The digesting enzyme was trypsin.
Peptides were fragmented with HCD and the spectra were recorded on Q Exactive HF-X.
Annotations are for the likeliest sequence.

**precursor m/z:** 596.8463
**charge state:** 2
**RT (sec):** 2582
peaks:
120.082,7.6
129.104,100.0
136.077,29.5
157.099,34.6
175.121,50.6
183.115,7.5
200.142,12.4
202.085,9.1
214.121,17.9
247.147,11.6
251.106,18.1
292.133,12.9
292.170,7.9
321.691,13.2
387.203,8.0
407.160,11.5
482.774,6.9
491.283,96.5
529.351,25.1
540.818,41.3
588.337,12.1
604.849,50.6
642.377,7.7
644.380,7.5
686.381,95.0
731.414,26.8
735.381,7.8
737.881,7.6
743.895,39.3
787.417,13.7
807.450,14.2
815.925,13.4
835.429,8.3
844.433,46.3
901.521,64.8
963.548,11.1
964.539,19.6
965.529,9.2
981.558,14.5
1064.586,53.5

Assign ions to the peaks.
{"y1": 175.121, "y5": 529.351, "y6": 644.380, "y7": 731.414, "y9": 901.521, "y10": 1064.586, "b2": 292.170, "precursor-NH3^2": 588.337, "Imm-Y": 136.077}

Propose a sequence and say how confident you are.
KYGLSDGLLAR - 99%